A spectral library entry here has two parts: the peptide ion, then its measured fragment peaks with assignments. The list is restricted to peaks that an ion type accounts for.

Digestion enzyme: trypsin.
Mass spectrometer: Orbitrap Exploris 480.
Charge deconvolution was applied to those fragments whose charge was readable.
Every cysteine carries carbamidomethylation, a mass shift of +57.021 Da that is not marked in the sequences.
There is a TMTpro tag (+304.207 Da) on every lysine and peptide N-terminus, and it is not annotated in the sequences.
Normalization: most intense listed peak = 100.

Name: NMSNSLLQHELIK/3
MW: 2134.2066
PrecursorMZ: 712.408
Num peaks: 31
110.071 96 imm. H
239.113 5 internal-HE-CO
249.097 13 internal-HE-H2O
267.108 20 internal-HE
305.213 17 tag ion
362.181 10 internal-HEL-H2O
380.191 5 internal-HEL
395.166 6 internal-QHE
419.257 12 b1
451.318 96 y1
508.250 5 internal-LQHE
550.296 10 b2
564.402 60 y2
637.329 9 b3
677.486 62 y3
751.369 14 b4
788.517 7 y4-H2O
806.528 49 y4
810.405 6 a5
820.392 54 b5-H2O
838.401 100 b5
923.491 7 a6
924.494 7 a6 isotope
933.473 9 b6-H2O
943.587 36 y5
951.485 69 b6
1053.635 6 y6-H2O
1054.621 8 y6-NH3
1064.569 48 b7
1312.660 8 b9-NH3
1329.688 8 b9
Estimated probability: 99%

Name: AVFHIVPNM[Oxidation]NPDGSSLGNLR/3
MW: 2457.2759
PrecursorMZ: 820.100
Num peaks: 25
110.071 56 imm. H
120.080 5 imm. F
175.119 5 y1
212.102 8 internal-PN
262.083 2 internal-NM[Oxidation]
305.213 2 tag ion
359.138 4 internal-PNM[Oxidation]
376.250 7 b1
459.265 3 y4
475.319 13 b2
486.302 1 b6++
594.393 3 a3
622.387 55 b3
685.258 2 internal-PNM[Oxidation]NPD
731.449 4 a4
759.445 100 b4
803.435 28 y8
872.530 26 b5
918.465 5 y9
971.596 13 b6
1015.514 29 y10
1129.557 9 y11
1423.689 30 y14-CH4SO
1487.686 8 y14
1522.763 4 y15-CH4SO
Estimated probability: 99%

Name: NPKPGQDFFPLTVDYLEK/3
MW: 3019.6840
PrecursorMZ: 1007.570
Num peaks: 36
120.080 4 imm. F
183.149 4 internal-PL-CO
211.143 6 internal-PL
305.214 22 tag ion
312.189 6 internal-PLT
391.262 7 a1
398.167 4 internal-PGQD
419.256 49 b1
451.319 41 y1
474.809 33 b3++
516.308 4 b2
526.285 11 internal-PLTVD
530.361 9 internal-PK
580.361 40 y2
615.873 9 b6++
691.397 4 y9++
693.445 38 y3
856.508 28 y4
920.610 5 a3
927.523 6 internal-PKPGQD
948.610 29 b3
971.535 45 y5
1070.602 19 y6
1074.586 7 b14-NH3++
1083.092 9 b14++
1171.649 26 y7
1345.769 86 b7
1363.769 5 y9-H2O
1381.784 41 y9
1492.835 77 b8
1528.862 4 y10
1611.911 55 a9
1639.905 100 b9
1675.918 5 y11
1933.074 10 b12-H2O
2073.072 9 y15
Estimated probability: 99%